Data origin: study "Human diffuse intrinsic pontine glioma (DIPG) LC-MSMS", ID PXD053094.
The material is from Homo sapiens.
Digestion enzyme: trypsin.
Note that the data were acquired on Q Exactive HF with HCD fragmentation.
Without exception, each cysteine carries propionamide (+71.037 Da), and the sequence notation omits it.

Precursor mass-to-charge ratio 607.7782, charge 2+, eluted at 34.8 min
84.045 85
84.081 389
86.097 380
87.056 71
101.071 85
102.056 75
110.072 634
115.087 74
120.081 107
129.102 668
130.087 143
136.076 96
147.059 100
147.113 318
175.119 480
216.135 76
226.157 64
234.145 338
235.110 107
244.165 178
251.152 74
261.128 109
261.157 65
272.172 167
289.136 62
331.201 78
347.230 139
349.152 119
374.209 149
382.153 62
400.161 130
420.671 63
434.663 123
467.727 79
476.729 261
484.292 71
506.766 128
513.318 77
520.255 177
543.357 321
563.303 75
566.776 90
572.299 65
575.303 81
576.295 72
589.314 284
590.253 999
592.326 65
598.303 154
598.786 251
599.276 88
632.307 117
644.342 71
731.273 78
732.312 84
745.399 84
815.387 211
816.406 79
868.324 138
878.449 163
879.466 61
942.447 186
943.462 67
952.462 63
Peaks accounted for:
y1-H2O+: 129.102
immonium H: 110.072
immonium K-NH3: 84.081
immonium L/I: 86.097
y2+: 234.145
y1+: 147.113
y8++: 476.729
y7+: 815.387
y1-NH3+: 130.087
y3+: 347.230
b7+: 868.324
b3+: 400.161
b7++: 434.663
a2+: 235.110
immonium F: 120.081
immonium E-H2O: 84.045
y8-H2O++: 467.727
b6+: 731.273
y2-H2O+: 216.135
immonium E: 102.056
y4+: 484.292
y8+: 952.462
b3-H2O+: 382.153
Suggested sequence: DFHSEDHISK - almost certain
Modifications: none | Chemical formula: C52H75N15O19 | Calculated monoisotopic mass: 1213.5364 Da | Precursor mass error: +4.5 ppm | Bond coverage: 6 of 9 | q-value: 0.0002 | Protein: G kinase-anchoring protein 1 (GKAP1, Q5VSY0) | Measured neutral mass: 1213.542 Da | Residues whose order the peaks leave open: D1-F2, S4-D6